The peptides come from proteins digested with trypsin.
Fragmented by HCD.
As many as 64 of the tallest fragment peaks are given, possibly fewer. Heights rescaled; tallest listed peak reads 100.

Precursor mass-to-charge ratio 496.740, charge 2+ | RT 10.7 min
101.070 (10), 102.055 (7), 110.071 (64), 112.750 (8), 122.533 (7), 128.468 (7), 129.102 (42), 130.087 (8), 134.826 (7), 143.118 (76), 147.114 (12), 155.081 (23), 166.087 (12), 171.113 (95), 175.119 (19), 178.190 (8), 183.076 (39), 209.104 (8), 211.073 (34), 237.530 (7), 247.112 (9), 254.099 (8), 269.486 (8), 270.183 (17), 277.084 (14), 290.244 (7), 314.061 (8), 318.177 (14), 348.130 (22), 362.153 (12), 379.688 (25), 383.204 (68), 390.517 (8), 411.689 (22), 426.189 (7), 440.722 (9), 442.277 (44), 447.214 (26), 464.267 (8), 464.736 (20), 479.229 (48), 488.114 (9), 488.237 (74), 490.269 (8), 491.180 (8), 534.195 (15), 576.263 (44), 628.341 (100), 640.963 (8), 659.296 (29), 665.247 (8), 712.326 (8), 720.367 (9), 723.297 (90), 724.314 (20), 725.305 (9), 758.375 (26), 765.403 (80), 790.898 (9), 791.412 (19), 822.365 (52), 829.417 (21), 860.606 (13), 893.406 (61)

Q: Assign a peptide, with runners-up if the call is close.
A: VAVM[Oxidation]EEGNK 99%

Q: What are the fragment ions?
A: y1 147.114, y3 318.177, y4 447.214, y5 576.263, y6 723.297, y6++ 362.153, y7 822.365, y7++ 411.689, y8 893.406, b2 171.113, b3 270.183, y1-H2O 129.102, y1-NH3 130.087, y6-CH4SO 659.296, y7-CH4SO++ 379.688, a2 143.118, immonium E 102.055

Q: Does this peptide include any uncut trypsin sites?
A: There are none.

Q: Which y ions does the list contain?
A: y1, y3, y4, y5, y6, y7 and y8.

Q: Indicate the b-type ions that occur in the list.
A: b2 and b3.